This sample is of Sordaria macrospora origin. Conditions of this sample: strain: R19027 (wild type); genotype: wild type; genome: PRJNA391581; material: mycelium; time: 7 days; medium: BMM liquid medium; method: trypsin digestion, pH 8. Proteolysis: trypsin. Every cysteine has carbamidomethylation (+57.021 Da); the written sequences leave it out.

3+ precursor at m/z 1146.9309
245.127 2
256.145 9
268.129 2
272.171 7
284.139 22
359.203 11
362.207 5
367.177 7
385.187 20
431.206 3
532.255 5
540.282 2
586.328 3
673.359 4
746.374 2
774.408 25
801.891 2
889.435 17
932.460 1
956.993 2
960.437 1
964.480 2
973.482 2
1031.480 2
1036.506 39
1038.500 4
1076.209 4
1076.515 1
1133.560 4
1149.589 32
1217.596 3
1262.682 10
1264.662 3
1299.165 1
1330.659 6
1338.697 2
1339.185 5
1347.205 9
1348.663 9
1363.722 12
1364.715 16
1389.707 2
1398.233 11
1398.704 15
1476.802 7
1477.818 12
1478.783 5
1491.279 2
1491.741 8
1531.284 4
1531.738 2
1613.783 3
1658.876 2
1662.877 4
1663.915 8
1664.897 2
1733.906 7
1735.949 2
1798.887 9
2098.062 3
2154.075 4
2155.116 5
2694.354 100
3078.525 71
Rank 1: TIFPWTPSNLQGPEHASVLTLLFDTSNISPR - almost certain
Modified residues: none | Matched intensity: 40% | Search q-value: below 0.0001 | From protein: Uncharacterized protein (SMACR_07028, A0A8S8ZYH4) | Protein's organism: Sordaria macrospora | Precursor neutral mass: 3437.771 Da | Order taken from the database: T1-F3, P4-T6, P7-A16, N27-I28, P30-R31
Ion assignments:
272.17	y2
359.20	y3
362.21	b3
367.18	PWT-H2O internal
385.19	PWT internal
431.21	FPW internal
532.26	FPWT internal
586.33	y5
673.36	y6
746.37	b6
774.41	y7
889.44	y8
932.46	b17 2+
973.48	b18-NH3 2+
1036.51	y9
1149.59	y10
1262.68	y11
1338.70	y25-NH3 2+
1347.21	y25 2+
1363.72	y12
1364.72	y12 iso1
1476.80	y13
1662.88	y15